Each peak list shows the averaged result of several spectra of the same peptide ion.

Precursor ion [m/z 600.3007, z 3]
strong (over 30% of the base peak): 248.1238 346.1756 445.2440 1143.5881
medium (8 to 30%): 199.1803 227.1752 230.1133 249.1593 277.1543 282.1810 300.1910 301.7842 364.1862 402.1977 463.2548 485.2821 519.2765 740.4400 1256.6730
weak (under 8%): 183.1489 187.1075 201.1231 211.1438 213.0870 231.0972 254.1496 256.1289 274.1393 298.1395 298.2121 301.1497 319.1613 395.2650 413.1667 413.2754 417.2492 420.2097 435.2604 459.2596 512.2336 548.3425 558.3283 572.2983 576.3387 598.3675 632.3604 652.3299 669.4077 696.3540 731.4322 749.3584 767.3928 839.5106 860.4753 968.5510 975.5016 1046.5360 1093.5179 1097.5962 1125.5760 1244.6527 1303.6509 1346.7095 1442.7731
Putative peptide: YLS[Phospho]VIPAEDVIAATEK, very strong
PTMs: phosphorylation on S3
Molecular formula: C78H128N17O29P
Calculated mass: 1797.8801 Da
Order taken from the database: Y1-L2, S3-V4, E8-D9, A12-K16
Peak identities: 519.2765: y5 | 632.3604: y6 | 731.4322: y7 | 975.5016: y9 | 1046.5360: y10 | 1143.5881: y11 | 572.2983: y11(2+) | 1256.6730: y12 | 277.1543: b2 | 1125.5760: y11-H2O | 346.1756: b3-H3PO4 | 445.2440: b4-H3PO4 | 558.3283: b5-H3PO4 | 249.1593: a2 | 183.1489: int(IP-CO) | 211.1438: int(IP) | 213.0870: int(TE-H2O) | 231.0972: int(TE) | 282.1810: int(IPA) | 298.1395: int(PAE) | 413.1667: int(PAED) | 512.2336: int(PAEDV)

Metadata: Taxonomy: Escherichia coli. These are HCD spectra.